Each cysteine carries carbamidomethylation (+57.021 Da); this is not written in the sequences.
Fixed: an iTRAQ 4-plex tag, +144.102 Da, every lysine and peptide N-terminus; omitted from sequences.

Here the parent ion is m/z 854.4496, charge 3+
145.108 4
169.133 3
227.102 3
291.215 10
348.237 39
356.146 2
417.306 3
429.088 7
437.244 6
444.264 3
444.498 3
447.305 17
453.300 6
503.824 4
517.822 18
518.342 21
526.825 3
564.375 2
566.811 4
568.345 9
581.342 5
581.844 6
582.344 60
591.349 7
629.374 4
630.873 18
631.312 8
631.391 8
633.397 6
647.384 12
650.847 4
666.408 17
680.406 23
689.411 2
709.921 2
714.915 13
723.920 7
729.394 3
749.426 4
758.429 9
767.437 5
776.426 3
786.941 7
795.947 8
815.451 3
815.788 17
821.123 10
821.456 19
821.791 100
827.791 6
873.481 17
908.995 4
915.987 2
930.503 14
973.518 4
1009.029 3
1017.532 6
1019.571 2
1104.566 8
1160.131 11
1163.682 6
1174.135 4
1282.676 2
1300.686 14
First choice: KFS[Phospho]KEEPVSSGPEEAVGK
Confidence in the match: 99%
Alternatives: -
PTMs: phosphorylation on S3 | Calculated monoisotopic mass: 2560.3273 Da | Mass error: -0.1 ppm | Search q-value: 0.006 | Protein: Nucleolar protein 56 (NOP56, O00567) | Observed mass: 2560.327 Da
Interpreted peaks:
291.22: y1
348.24: y2
447.31: y3
518.34: y4
647.38: y5
776.43: y6
873.48: y7
437.24: y7^2
930.50: y8
1017.53: y9
1104.57: y10
1300.69: y12
650.85: y12^2
915.99: y15^2
417.31: b1
564.38: b2
566.81: b5^2
729.39: b8^2
629.37: y5-H2O
1282.68: y12-H2O
633.40: b3-H3PO4
453.30: b4-H3PO4^2
517.82: b5-H3PO4^2
1163.68: b6-H3PO4
582.34: b6-H3PO4^2
630.87: b7-H3PO4^2
680.41: b8-H3PO4^2
723.92: b9-H3PO4^2
767.44: b10-H3PO4^2
795.95: b11-H3PO4^2
909.00: b13-H3PO4^2
973.52: b14-H3PO4^2
1009.03: b15-H3PO4^2
821.79: precursor-H3PO4^3
227.10: int(EP)
356.15: int(EEP)
145.11: cleaved tag

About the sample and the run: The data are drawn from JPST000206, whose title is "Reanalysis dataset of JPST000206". This one is from Homo sapiens. IMAC phosphopeptide enrichment, iTRAQ labelling (metastatic 116/117, parent 114/115), SCX fractionation, reversed-phase LC-MS/MS on LTQ Orbitrap Velos with HCD or CID fragmentation. Conditions of this sample: strain: HCT116; material: cells; extract: IMAC phosphopeptide enrichment; itraq mix: metastatic clone (116, 117) and non-metastatic parent clone (114, 115). The proteins had been digested by trypsin. Spectra were acquired on LTQ Orbitrap Velos.